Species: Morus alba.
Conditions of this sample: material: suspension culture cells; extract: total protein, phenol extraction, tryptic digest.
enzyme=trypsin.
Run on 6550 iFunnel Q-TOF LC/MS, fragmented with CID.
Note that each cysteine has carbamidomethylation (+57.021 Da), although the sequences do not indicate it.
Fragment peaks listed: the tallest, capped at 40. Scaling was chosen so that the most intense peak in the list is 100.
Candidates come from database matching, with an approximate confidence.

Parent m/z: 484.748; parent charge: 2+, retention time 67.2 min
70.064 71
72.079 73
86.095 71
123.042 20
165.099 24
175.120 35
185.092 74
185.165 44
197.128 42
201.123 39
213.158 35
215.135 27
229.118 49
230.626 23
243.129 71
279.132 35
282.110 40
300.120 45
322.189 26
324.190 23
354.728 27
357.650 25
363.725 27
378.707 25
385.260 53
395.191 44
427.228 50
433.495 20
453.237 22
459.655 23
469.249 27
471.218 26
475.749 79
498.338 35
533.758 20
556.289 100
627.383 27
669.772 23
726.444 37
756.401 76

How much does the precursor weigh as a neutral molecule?
Neutral mass: 967.481 Da; formula: (m/z − 1.00728) × 2.

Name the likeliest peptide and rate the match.
DPSLSFFR [firm, 99%]

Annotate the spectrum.
556.289 = y4+; 475.749 = parent-H2O++; 756.401 = y6+; 185.092 = a2+; 70.064 = immonium P; 86.095 = immonium L/I; 427.228 = y7++; 300.120 = b3+; 395.191 = b4-H2O+; 282.110 = b3-H2O+; 201.123 = internal SL; 175.120 = y1+; 469.249 = y3+; 322.189 = y2+; 378.707 = y6++

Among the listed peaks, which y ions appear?
y1, y2, y3, y4, y6 and y7.

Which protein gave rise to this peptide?
Hsc70-interacting protein (L484_018995, W9QUF2, Morus notabilis), residues 25 to 32.

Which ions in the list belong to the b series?
b3.